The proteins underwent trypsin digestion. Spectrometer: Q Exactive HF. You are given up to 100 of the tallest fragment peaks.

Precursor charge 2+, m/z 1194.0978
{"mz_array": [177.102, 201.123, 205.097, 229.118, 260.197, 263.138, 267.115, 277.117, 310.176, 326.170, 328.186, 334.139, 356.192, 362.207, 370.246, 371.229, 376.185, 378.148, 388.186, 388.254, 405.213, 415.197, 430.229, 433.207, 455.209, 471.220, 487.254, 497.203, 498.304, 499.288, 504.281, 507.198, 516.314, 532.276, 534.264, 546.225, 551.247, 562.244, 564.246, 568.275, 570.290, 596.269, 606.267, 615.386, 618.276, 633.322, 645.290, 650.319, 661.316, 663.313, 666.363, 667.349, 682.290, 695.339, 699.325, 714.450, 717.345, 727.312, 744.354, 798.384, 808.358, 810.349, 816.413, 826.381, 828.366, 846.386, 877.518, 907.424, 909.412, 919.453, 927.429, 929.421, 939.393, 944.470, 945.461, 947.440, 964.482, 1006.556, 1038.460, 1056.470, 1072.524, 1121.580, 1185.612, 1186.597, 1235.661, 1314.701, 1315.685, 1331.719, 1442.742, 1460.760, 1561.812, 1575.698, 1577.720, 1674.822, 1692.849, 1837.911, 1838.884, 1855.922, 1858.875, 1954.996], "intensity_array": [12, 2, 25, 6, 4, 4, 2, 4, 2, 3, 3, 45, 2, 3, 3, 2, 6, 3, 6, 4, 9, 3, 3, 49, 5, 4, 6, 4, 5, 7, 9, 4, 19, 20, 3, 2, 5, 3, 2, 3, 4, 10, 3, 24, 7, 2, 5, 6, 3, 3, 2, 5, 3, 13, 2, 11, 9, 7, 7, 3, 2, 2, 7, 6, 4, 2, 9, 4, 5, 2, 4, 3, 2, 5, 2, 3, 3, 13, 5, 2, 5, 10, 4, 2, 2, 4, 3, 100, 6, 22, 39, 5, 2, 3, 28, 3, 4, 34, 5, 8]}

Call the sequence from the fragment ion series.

The precursor ion at m/z 1194.0978 carries charge 2+, so its neutral mass is 2386.181 Da.

Reading from the C-terminal end, the y series starts at water plus a proton (19.018):
y2 260.197: +241.179 = a gap consistent with K + L/I
y3 388.254: +128.057 = Q
y4 516.314: +128.060 = Q
y5 615.386: +99.072 = V
y6 714.450: +99.064 = V
y7 877.518: +163.068 = Y
y8 1006.556: +129.038 = E
y9 1121.580: +115.024 = D
y11 1331.719: +210.139 = a gap consistent with L/I + P
y12 1460.760: +129.041 = E
y13 1561.812: +101.052 = T
y14 1692.849: +131.037 = M
y15 1855.922: +163.073 = Y
y16 1954.996: +99.074 = V
From the end of the y ladder to the whole peptide (MH+): 432.19 = residues left unassigned

The b ions, taken from the N-terminus, build up from a proton (1.007):
b2 205.097: +204.090 = a gap consistent with F + G
b3 334.139: +129.042 = E
b4 433.207: +99.068 = V
b5 532.276: +99.069 = V
b6 695.339: +163.063 = Y
b7 826.381: +131.042 = M
b8 927.429: +101.048 = T
b9 1056.470: +129.041 = E

Partial sequence: <204.090>EVVYMTE<210.139>DEYVVQQ<241.179>.

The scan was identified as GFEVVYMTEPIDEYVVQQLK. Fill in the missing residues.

204.090 Da is GF, whose residues add up to 204.090.
210.139 Da is PI, whose residues add up to 210.137.
241.179 Da is LK, whose residues add up to 241.179.
Whole peptide: calculated 2386.177 Da, measured 2386.181.

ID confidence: firm, 99%
Ions assigned:
- a2, 177.102
- internal EV-CO, 201.123
- b2, 205.097
- internal EV, 229.118
- y2, 260.197
- internal VY, 263.138
- internal FE, 277.117
- internal EVV-H2O, 310.176
- internal PID, 326.170
- internal EVV, 328.186
- b3, 334.139
- internal VQQ, 356.192
- internal VVY, 362.207
- y3-H2O, 370.246
- y3-NH3, 371.229
- internal FEV, 376.185
- y3, 388.254
- a4, 405.213
- b4-H2O, 415.197
- b4, 433.207
- y4-H2O, 498.304
- y4-NH3, 499.288
- a5, 504.281
- y4, 516.314
- b5, 532.276
- y5, 615.386
- internal PIDEY, 618.276
- y11++, 666.363
- a6, 667.349
- b6, 695.339
- y6, 714.450
- internal PIDEYV, 717.345
- a7, 798.384
- b7, 826.381
- y7, 877.518
- b8-H2O, 909.412
- y15-H2O++, 919.453
- b8, 927.429
- y8, 1006.556
- b9-H2O, 1038.460
- b9, 1056.470
- y9, 1121.580
- y11-NH3, 1314.701
- y11, 1331.719
- y12-H2O, 1442.742
- y12, 1460.760
- y13, 1561.812
- y14, 1692.849
- y15-H2O, 1837.911
- y15-NH3, 1838.884
- y15, 1855.922
- y16, 1954.996